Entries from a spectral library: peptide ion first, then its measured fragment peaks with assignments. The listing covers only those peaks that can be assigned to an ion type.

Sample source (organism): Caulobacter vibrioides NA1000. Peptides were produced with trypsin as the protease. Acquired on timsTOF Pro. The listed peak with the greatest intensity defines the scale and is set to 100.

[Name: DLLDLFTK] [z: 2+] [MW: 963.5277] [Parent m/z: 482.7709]
m/z               интенсивность (%) отнесение
230.150           3                 y(2)-H2O
248.161           2                 y(2)
342.198           14                b(3)
395.230           18                y(3)
457.228           6                 b(4)
477.231           3                 DLFT internal
489.272           3                 LDLF internal
508.311           15                y(4)
623.336           62                y(5)
736.422           100               y(6)
//
Match probability: 99%

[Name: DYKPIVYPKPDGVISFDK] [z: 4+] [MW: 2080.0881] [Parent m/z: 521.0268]
m/z               интенсивность (%) отнесение
251.098           8                 a(2)
279.101           7                 b(2)
305.163           12                y(5) 2+
407.189           10                b(3)
438.306           9                 KPIV internal
496.237           100               y(4)
544.289           7                 b(9)-NH3 2+
592.819           9                 b(10)-NH3 2+
594.328           44                PKPDGV internal
600.310           8                 b(5)-NH3
601.669           8                 y(16) 3+
601.834           22                y(11) 2+
609.328           30                y(5)
617.329           50                b(5)
683.358           15                y(12) 2+
687.345           9                 b(12) 2+
716.399           69                b(6)
732.896           7                 y(13) 2+
765.408           8                 y(7)
879.461           19                b(7)
977.506           20                y(9)
//
Match probability: 99%